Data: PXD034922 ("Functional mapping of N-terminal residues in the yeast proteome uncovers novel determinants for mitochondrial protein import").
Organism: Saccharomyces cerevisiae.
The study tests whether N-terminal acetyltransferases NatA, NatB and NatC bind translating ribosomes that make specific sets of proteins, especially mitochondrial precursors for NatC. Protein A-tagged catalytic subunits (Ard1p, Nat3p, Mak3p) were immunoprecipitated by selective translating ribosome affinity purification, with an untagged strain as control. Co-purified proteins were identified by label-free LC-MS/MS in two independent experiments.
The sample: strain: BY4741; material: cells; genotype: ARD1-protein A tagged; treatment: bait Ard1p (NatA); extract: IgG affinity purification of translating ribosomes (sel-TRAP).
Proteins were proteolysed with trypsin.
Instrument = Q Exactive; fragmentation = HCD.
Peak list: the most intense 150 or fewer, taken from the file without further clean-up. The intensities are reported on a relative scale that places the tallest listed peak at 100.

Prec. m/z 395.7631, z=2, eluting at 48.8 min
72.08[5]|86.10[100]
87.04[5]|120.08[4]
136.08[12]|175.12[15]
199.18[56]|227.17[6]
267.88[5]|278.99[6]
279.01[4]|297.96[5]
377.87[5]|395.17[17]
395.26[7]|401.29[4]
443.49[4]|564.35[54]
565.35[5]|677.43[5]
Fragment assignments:
m/z 86.10: imm. L/I
m/z 120.08: imm. F
m/z 199.18: a2
m/z 227.17: b2
m/z 564.35: y5
m/z 565.35: y5 iso1
m/z 677.43: y6
Sequence: LLKFAAK
Probability correct: 0.65